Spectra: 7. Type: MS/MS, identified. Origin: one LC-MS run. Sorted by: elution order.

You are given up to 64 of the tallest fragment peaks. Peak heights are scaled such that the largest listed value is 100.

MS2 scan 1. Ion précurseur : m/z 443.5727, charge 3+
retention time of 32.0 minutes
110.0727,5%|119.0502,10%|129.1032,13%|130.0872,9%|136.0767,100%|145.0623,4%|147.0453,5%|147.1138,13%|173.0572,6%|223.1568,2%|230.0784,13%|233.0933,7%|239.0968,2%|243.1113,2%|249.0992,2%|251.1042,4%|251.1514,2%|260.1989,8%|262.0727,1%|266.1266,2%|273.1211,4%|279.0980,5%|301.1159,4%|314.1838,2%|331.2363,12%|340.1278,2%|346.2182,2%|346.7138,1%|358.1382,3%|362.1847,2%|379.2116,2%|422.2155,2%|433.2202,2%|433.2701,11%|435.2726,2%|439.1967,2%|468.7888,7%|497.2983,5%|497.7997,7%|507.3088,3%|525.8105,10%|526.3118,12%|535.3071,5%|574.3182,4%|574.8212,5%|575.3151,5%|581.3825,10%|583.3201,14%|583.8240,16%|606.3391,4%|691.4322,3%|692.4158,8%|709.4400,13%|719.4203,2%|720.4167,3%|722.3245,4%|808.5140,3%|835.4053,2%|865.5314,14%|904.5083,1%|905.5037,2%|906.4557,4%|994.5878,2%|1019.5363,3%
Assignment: YN[+0.9840]GGAGVQHIALK (prob. 0.99)
Modifications: deamidation on N2
Backbone bonds with an ion: 11 of 12
Source protein: 4-hydroxyphenylpyruvate dioxygenase (HPD, P32754)
Identified fragments:
110.0727,5% imm H|119.0502,10% unknown|129.1032,13% y1-18|130.0872,9% y1-17|136.0767,100% imm Y|145.0623,4% int N[+0.9840]G-28|147.0453,5% unknown|147.1138,13% y1|173.0572,6% int N[+0.9840]G|223.1568,2% int HI-28|230.0784,13% int N[+0.9840]GG|233.0933,7% unknown|239.0968,2% unknown|243.1113,2% int GGAG|249.0992,2% unknown|251.1042,4% a2|251.1514,2% int HI|260.1989,8% y2|262.0727,1% b2-17|266.1266,2% int QH|273.1211,4% unknown|279.0980,5% b2|301.1159,4% int N[+0.9840]GGA|314.1838,2% unknown|331.2363,12% y3|340.1278,2% unknown|346.2182,2% unknown|346.7138,1% y6-17^2|358.1382,3% unknown|362.1847,2% unknown|379.2116,2% int QHI|422.2155,2% int GVQH|433.2202,2% unknown|433.2701,11% y8^2|435.2726,2% int HIAL|439.1967,2% unknown|468.7888,7% y9^2|497.2983,5% y10^2|497.7997,7% unknown|507.3088,3% unknown|525.8105,10% y11^2|526.3118,12% y11^2 M+1|535.3071,5% unknown|574.3182,4% unknown|574.8212,5% unknown|575.3151,5% unknown|581.3825,10% y5|583.3201,14% y12^2|583.8240,16% y12^2 M+1|606.3391,4% unknown|691.4322,3% unknown|692.4158,8% y6-17|709.4400,13% y6|719.4203,2% unknown|720.4167,3% unknown|722.3245,4% unknown|808.5140,3% y7|835.4053,2% unknown|865.5314,14% y8|904.5083,1% unknown|905.5037,2% unknown|906.4557,4% unknown|994.5878,2% unknown|1019.5363,3% unknown

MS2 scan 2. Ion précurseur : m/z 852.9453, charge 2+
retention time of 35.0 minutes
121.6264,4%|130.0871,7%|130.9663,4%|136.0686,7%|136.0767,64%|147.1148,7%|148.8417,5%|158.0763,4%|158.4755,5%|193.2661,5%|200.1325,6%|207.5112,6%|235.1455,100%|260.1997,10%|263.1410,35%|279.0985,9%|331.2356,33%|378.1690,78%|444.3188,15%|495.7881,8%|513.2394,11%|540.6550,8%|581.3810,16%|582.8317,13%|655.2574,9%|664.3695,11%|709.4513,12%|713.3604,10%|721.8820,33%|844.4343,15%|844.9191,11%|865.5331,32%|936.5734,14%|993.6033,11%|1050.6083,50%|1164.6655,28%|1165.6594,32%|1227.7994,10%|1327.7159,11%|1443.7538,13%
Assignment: YVDYNGGAGVQHIALK (prob. 0.99)
Modifications: none
Backbone bonds with an ion: 13 of 15
Source protein: 4-hydroxyphenylpyruvate dioxygenase (HPD, P32754)
Identified fragments:
121.6264,4% unknown|130.0871,7% y1-17|130.9663,4% unknown|136.0686,7% unknown|136.0767,64% imm Y|147.1148,7% y1|148.8417,5% unknown|158.0763,4% unknown|158.4755,5% unknown|193.2661,5% unknown|200.1325,6% unknown|207.5112,6% unknown|235.1455,100% a2|260.1997,10% y2|263.1410,35% b2|279.0985,9% int DY|331.2356,33% y3|378.1690,78% b3|444.3188,15% y4|495.7881,8% unknown|513.2394,11% unknown|540.6550,8% unknown|581.3810,16% y5|582.8317,13% y12^2|655.2574,9% unknown|664.3695,11% y13^2|709.4513,12% y6|713.3604,10% y14-17^2|721.8820,33% y14^2|844.4343,15% p-17^2|844.9191,11% unknown|865.5331,32% y8|936.5734,14% y9|993.6033,11% y10|1050.6083,50% y11|1164.6655,28% y12|1165.6594,32% y12 M+1|1227.7994,10% unknown|1327.7159,11% y13|1443.7538,13% unknown

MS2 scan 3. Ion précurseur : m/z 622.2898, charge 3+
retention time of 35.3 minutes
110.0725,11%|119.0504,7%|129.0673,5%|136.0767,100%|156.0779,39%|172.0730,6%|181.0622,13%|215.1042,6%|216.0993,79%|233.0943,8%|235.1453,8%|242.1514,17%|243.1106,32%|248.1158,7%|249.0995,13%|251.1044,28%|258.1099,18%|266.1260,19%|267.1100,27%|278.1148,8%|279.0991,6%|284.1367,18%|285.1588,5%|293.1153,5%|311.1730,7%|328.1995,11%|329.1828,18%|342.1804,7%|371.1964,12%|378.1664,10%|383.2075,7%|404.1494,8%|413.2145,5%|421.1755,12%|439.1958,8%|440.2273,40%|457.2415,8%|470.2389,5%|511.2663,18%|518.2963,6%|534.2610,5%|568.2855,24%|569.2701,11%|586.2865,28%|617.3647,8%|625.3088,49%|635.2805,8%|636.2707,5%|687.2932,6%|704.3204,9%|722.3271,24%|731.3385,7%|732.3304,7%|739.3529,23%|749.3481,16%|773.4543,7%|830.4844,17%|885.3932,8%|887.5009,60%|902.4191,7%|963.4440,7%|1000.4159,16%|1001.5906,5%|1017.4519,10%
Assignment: SQIQEYVDYNGGAGVQH (prob. 0.99)
Modifications: none
Backbone bonds with an ion: 15 of 16
Source protein: 4-hydroxyphenylpyruvate dioxygenase (HPD, P32754)
Identified fragments:
110.0725,11% imm H|119.0504,7% unknown|129.0673,5% int GA|136.0767,100% imm Y|156.0779,39% y1|172.0730,6% int NG|181.0622,13% unknown|215.1042,6% int VD|216.0993,79% b2|233.0943,8% unknown|235.1453,8% unknown|242.1514,17% int QI|243.1106,32% int GGAG|248.1158,7% unknown|249.0995,13% unknown|251.1044,28% int DY-28|258.1099,18% int QE|266.1260,19% y2-18|267.1100,27% y2-17|278.1148,8% int YN|279.0991,6% int DY|284.1367,18% y2|285.1588,5% int GVQ|293.1153,5% int EY|311.1730,7% b3-18|328.1995,11% unknown|329.1828,18% b3|342.1804,7% unknown|371.1964,12% int IQE|378.1664,10% int YVD|383.2075,7% y3|404.1494,8% unknown|413.2145,5% unknown|421.1755,12% int QEY|439.1958,8% unknown|440.2273,40% y4|457.2415,8% b4|470.2389,5% unknown|511.2663,18% y5|518.2963,6% unknown|534.2610,5% int IQEY|568.2855,24% y6|569.2701,11% unknown|586.2865,28% b5|617.3647,8% unknown|625.3088,49% y7|635.2805,8% unknown|636.2707,5% unknown|687.2932,6% unknown|704.3204,9% unknown|722.3271,24% y8-17|731.3385,7% b6-18|732.3304,7% b6-17|739.3529,23% y8|749.3481,16% b6|773.4543,7% unknown|830.4844,17% unknown|885.3932,8% y9-17|887.5009,60% unknown|902.4191,7% y9|963.4440,7% b8|1000.4159,16% y10-17|1001.5906,5% unknown|1017.4519,10% y10

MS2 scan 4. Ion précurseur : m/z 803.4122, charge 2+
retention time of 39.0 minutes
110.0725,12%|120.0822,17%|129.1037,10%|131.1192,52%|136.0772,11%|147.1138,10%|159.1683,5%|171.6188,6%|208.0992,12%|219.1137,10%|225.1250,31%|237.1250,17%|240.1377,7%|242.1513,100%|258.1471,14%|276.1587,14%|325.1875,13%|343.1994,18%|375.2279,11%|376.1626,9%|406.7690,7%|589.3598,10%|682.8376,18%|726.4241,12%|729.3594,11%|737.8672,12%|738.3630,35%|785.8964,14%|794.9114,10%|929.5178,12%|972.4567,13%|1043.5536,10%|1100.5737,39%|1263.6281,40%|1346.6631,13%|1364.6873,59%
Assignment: LQTYGDTTHTLVEK (prob. 0.99)
Modifications: none
Backbone bonds with an ion: 9 of 13
Source protein: 4-hydroxyphenylpyruvate dioxygenase (HPD, P32754)
Identified fragments:
110.0725,12% imm H|120.0822,17% unknown|129.1037,10% y1-18|131.1192,52% unknown|136.0772,11% imm Y|147.1138,10% y1|159.1683,5% unknown|171.6188,6% unknown|208.0992,12% unknown|219.1137,10% unknown|225.1250,31% b2-17|237.1250,17% unknown|240.1377,7% unknown|242.1513,100% b2|258.1471,14% y2-18|276.1587,14% y2|325.1875,13% b3-18|343.1994,18% b3|375.2279,11% y3|376.1626,9% unknown|406.7690,7% unknown|589.3598,10% y5|682.8376,18% y12^2|726.4241,12% y6|729.3594,11% unknown|737.8672,12% y13-18^2|738.3630,35% y13-17^2|785.8964,14% unknown|794.9114,10% p-17^2|929.5178,12% unknown|972.4567,13% unknown|1043.5536,10% y9|1100.5737,39% y10|1263.6281,40% y11|1346.6631,13% y12-18|1364.6873,59% y12

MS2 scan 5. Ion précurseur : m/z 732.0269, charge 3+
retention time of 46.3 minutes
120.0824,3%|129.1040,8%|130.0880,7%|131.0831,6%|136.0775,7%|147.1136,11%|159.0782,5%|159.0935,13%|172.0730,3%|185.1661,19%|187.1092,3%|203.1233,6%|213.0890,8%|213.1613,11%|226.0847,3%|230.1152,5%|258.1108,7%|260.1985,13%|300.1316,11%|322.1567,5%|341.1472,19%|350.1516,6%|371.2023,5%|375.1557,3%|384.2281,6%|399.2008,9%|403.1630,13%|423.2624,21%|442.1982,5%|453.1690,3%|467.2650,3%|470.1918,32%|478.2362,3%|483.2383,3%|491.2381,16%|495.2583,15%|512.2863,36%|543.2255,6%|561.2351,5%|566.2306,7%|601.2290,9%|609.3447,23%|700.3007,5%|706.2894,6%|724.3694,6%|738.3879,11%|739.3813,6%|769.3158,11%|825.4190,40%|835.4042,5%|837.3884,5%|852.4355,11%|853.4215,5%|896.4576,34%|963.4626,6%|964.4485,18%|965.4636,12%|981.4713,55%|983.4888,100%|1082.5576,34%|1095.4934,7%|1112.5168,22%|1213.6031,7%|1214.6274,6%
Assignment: IVGNQPDQEMVSASEWYLK (prob. 0.99)
Modifications: none
Backbone bonds with an ion: 15 of 18
Source protein: 4-hydroxyphenylpyruvate dioxygenase (HPD, P32754)
Identified fragments:
120.0824,3% unknown|129.1040,8% y1-18|130.0880,7% y1-17|131.0831,6% int SA-28|136.0775,7% imm Y|147.1136,11% y1|159.0782,5% int SA|159.0935,13% imm W|172.0730,3% int GN|185.1661,19% a2|187.1092,3% int VS|203.1233,6% unknown|213.0890,8% int PD|213.1613,11% b2|226.0847,3% unknown|230.1152,5% int QE-28|258.1108,7% int QE|260.1985,13% y2|300.1316,11% int GNQ|322.1567,5% int WY-28|341.1472,19% int QPD|350.1516,6% int WY|371.2023,5% unknown|375.1557,3% int SASE|384.2281,6% b4|399.2008,9% int VGNQ|403.1630,13% int SEW|423.2624,21% y3|442.1982,5% unknown|453.1690,3% unknown|467.2650,3% unknown|470.1918,32% int PDQE|478.2362,3% unknown|483.2383,3% y8-18^2|491.2381,16% unknown|495.2583,15% b5-17|512.2863,36% b5|543.2255,6% unknown|561.2351,5% unknown|566.2306,7% int SEWY|601.2290,9% int PDQEM|609.3447,23% b6|700.3007,5% int PDQEMV|706.2894,6% unknown|724.3694,6% b7|738.3879,11% y5|739.3813,6% unknown|769.3158,11% unknown|825.4190,40% y6|835.4042,5% b8-17|837.3884,5% unknown|852.4355,11% b8|853.4215,5% unknown|896.4576,34% y7|963.4626,6% b9-18|964.4485,18% b9-17|965.4636,12% unknown|981.4713,55% b9|983.4888,100% y8|1082.5576,34% y9|1095.4934,7% b10-17|1112.5168,22% b10|1213.6031,7% y10|1214.6274,6% unknown

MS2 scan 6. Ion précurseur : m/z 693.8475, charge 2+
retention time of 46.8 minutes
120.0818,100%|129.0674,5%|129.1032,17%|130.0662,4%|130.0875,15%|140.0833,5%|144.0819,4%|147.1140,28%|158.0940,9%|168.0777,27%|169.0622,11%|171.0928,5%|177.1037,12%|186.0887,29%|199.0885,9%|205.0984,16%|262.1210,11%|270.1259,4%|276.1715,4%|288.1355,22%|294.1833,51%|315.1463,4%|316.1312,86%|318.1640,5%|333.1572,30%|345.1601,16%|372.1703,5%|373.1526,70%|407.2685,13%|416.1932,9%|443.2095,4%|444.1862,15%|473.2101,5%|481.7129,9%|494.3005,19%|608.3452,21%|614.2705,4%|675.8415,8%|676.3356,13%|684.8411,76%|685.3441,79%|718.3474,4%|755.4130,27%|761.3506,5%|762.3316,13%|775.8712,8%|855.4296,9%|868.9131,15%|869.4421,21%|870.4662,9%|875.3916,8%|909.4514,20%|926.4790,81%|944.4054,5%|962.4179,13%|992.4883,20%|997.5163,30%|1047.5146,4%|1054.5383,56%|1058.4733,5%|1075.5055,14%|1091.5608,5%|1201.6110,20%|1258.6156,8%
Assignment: QGFGAGNFNSLFK (prob. 0.99)
Modifications: none
Backbone bonds with an ion: 10 of 12
Source protein: 4-hydroxyphenylpyruvate dioxygenase (HPD, P32754)
Identified fragments:
120.0818,100% imm F|129.0674,5% int GA|129.1032,17% y1-18|130.0662,4% unknown|130.0875,15% y1-17|140.0833,5% unknown|144.0819,4% unknown|147.1140,28% y1|158.0940,9% a2|168.0777,27% b2-18|169.0622,11% b2-17|171.0928,5% unknown|177.1037,12% int GF-28|186.0887,29% b2|199.0885,9% unknown|205.0984,16% int GF|262.1210,11% int NF|270.1259,4% unknown|276.1715,4% y2-18|288.1355,22% unknown|294.1833,51% y2|315.1463,4% b3-18|316.1312,86% b3-17|318.1640,5% unknown|333.1572,30% b3|345.1601,16% unknown|372.1703,5% b4-18|373.1526,70% b4-17|407.2685,13% y3|416.1932,9% unknown|443.2095,4% b5-18|444.1862,15% b5-17|473.2101,5% unknown|481.7129,9% unknown|494.3005,19% y4|608.3452,21% y5|614.2705,4% b7-18|675.8415,8% unknown|676.3356,13% unknown|684.8411,76% p-18^2|685.3441,79% p-18^2 M+1|718.3474,4% unknown|755.4130,27% y6|761.3506,5% unknown|762.3316,13% b8-17|775.8712,8% unknown|855.4296,9% unknown|868.9131,15% unknown|869.4421,21% unknown|870.4662,9% unknown|875.3916,8% b9-18|909.4514,20% y8-17|926.4790,81% y8|944.4054,5% unknown|962.4179,13% b10-18|992.4883,20% unknown|997.5163,30% y9|1047.5146,4% unknown|1054.5383,56% y10|1058.4733,5% unknown|1075.5055,14% b11-18|1091.5608,5% unknown|1201.6110,20% y11|1258.6156,8% unknown

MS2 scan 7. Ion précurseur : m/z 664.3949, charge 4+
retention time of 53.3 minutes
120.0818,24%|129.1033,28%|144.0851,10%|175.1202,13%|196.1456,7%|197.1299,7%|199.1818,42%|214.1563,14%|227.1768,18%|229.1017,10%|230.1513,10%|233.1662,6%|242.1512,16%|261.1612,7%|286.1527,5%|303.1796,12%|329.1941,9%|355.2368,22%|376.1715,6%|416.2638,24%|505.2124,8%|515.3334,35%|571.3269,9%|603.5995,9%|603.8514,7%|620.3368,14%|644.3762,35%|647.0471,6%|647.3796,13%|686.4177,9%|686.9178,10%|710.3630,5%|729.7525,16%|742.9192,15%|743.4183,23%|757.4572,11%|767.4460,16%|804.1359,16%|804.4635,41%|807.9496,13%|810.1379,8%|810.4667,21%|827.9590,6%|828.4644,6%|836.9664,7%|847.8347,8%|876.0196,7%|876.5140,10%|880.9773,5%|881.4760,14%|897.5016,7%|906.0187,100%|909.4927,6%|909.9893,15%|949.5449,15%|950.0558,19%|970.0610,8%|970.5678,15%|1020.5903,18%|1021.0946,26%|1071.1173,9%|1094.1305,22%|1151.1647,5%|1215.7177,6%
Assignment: LLQIFTKPVQDRPTLFLEVIQR (prob. 0.99)
Modifications: none
Backbone bonds with an ion: 17 of 21
Source protein: 4-hydroxyphenylpyruvate dioxygenase (HPD, P32754)
Identified fragments:
120.0818,24% imm F|129.1033,28% unknown|144.0851,10% unknown|175.1202,13% y1|196.1456,7% unknown|197.1299,7% int PV|199.1818,42% a2|214.1563,14% int LQ-28|227.1768,18% b2|229.1017,10% unknown|230.1513,10% int TK|233.1662,6% int IF-28|242.1512,16% int LQ|261.1612,7% int IF|286.1527,5% y2-17|303.1796,12% y2|329.1941,9% unknown|355.2368,22% b3|376.1715,6% unknown|416.2638,24% y3|505.2124,8% unknown|515.3334,35% y4|571.3269,9% unknown|603.5995,9% unknown|603.8514,7% unknown|620.3368,14% unknown|644.3762,35% y5|647.0471,6% y16^3|647.3796,13% y16^3 M+1|686.4177,9% y11^2|686.9178,10% y11^2 M+1|710.3630,5% unknown|729.7525,16% y18^3|742.9192,15% unknown|743.4183,23% unknown|757.4572,11% y6|767.4460,16% y19^3|804.1359,16% unknown|804.4635,41% unknown|807.9496,13% y13^2|810.1379,8% y20^3|810.4667,21% b14-18^2|827.9590,6% unknown|828.4644,6% unknown|836.9664,7% unknown|847.8347,8% y21^3|876.0196,7% b15^2|876.5140,10% b15^2 M+1|880.9773,5% unknown|881.4760,14% unknown|897.5016,7% y15-17^2|906.0187,100% y15^2|909.4927,6% unknown|909.9893,15% unknown|949.5449,15% unknown|950.0558,19% unknown|970.0610,8% y16^2|970.5678,15% y16^2 M+1|1020.5903,18% y17^2|1021.0946,26% y17^2 M+1|1071.1173,9% unknown|1094.1305,22% y18^2|1151.1647,5% unknown|1215.7177,6% y10

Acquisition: The sample was taken from Homo sapiens. Precursor fragmentation: HCD.